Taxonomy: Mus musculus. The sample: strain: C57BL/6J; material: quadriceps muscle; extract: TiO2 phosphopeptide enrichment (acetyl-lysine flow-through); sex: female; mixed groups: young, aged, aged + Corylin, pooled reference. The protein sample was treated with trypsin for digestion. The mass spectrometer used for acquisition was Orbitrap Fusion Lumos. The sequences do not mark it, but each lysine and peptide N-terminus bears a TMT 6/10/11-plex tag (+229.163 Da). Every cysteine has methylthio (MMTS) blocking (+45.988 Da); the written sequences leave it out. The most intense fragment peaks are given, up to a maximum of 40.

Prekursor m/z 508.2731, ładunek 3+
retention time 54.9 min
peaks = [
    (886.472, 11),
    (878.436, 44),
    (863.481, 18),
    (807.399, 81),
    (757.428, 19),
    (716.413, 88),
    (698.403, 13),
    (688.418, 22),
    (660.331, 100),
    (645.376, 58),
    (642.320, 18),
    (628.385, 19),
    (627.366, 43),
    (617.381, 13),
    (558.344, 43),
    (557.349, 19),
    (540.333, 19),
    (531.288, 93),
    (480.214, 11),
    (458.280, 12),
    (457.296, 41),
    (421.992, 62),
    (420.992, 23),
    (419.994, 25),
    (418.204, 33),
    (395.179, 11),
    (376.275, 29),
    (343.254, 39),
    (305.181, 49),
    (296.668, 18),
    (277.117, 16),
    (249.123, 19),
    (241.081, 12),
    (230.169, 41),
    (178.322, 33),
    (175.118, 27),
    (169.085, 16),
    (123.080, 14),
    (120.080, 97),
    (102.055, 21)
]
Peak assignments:
175.12,y1 +R
418.20,y3 +NE
531.29,y4 +L
660.33,y5 +E
807.40,y6 +F
878.44,y7 +A
343.25,b1 +I
457.30,b2 +N
558.34,b3 +T
645.38,b4 +S
716.41,b5 +A
863.48,b6 +F
642.32,y5-H2O
540.33,b3-H2O
627.37,b4-H2O
698.40,b5-H2O
617.38,a4
688.42,a5
249.12,int(FE-CO)
277.12,int(FE)
102.06,immonium E
120.08,immonium F
230.17,intact tag
Peptide call: INTSAFELNER
P(correct): 0.99
Molecular formula: C63[13C]4H108N17[15N]O22 | Precursor mass error: -1.0 ppm | Explained intensity: 72% | Cleavages seen: 9 of 10 | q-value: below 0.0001 | Measured neutral mass: 1521.797 Da | Order not fixed by the main ion series: N9-E10